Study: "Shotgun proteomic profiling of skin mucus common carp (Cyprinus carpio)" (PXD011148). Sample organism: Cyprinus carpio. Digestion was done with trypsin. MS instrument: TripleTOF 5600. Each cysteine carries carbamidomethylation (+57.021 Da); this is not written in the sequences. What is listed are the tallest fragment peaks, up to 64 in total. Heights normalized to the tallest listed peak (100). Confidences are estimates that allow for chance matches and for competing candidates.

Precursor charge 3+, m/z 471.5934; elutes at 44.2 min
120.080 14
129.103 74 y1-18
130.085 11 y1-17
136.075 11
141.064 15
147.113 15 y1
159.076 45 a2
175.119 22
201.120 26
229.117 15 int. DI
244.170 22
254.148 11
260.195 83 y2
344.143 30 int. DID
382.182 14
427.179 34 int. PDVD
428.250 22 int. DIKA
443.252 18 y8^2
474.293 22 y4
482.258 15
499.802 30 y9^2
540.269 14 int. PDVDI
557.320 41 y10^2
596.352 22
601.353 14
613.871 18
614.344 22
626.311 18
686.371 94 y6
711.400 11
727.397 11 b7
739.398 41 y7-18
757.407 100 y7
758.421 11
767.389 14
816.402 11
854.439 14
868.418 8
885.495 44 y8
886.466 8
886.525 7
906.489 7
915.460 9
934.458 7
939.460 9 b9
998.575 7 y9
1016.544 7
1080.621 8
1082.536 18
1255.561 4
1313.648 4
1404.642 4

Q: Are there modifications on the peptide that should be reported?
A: No, none.

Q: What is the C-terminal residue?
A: Lysine, i.e. K.

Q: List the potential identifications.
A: ADIDIKAPDVDIK (confidence 0.90) or ADIEVKAPDVDIK (confidence 0.05)